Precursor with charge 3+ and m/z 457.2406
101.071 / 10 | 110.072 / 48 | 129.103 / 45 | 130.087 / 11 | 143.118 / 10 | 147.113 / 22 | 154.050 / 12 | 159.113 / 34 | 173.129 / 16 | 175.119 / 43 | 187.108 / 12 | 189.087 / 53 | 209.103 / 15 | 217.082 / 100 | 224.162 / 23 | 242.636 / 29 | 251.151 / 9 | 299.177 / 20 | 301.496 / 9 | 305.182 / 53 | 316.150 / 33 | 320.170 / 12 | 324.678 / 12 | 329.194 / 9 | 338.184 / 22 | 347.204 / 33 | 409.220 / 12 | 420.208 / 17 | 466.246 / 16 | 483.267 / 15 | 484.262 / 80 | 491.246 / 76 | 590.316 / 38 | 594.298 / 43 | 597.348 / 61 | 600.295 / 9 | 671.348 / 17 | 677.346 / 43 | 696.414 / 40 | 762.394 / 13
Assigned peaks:
101.071,imm Q
110.072,imm H
129.103,y1-H2O+
130.087,y1-NH3+
147.113,y1+
173.129,a2+
305.182,y3+
320.170,b3-H2O+
338.184,b3+
409.220,b4+
420.208,y4+
466.246,b5+
491.246,y5+
590.316,y6+
594.298,b6+
677.346,y7+
762.394,b8-H2O+
Rank 1: SIHAGQVSVADGTK 99%
Modifications: none
Elemental formula: C57H96N18O21
Error: +0.2 ppm
Explained intensity: 42%
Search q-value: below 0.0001
Protein: Urocanate hydratase (hutU, A0ABY6I677)
Observed mass: 1368.700 Da
Residues whose order the peaks leave open: S1-H3, G12-T13

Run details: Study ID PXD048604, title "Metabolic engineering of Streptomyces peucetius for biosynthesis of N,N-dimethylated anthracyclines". Sample source (organism): Streptomyces peucetius subsp. caesius. Enzymatic digestion was performed using trypsin. Fragmentation was carried out by HCD, with Q Exactive HF as the instrument.